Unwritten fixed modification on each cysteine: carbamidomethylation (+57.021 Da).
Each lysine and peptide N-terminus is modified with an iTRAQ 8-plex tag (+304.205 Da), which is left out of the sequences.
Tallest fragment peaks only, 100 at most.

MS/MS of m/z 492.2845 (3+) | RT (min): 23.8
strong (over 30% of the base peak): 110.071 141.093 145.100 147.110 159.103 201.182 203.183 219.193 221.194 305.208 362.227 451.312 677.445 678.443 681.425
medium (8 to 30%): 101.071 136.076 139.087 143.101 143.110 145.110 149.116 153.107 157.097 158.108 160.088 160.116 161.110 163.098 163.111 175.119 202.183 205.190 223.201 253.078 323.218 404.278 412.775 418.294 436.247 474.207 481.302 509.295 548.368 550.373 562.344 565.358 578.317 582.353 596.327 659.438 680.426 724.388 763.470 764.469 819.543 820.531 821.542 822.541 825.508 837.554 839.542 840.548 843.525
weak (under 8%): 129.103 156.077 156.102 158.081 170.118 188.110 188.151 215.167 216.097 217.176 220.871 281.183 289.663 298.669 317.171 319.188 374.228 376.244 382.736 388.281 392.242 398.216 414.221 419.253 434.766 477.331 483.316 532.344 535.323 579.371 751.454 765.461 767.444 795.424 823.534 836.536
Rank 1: GFSQATQK (confidence 90%)
Modified residues: only the fixed ones | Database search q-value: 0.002 | From protein: glutamate carboxypeptidase II (C7M84_003149, A0A423TNU3) | Residues: 640-647 | Organism: Penaeus vannamei | Neutral mass: 1473.832 Da | Residues whose order the peaks leave open: none
Annotated peaks:
imm Q 101.07
intact tag 305.21
b1 362.23
y1 451.31
a2 481.30
b2 509.30
y2-17 562.34
b3-18 578.32
y2 579.37
b3 596.33
y3 680.43
b4 724.39
y4 751.45
b5 795.42

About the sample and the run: Origin (species): Penaeus vannamei. Sample details: material: hepatopancreas; treatment: white spot syndrome virus infection; time: 12 h post infection. Protein cleavage by trypsin. Instrument for these spectra: Q Exactive HF.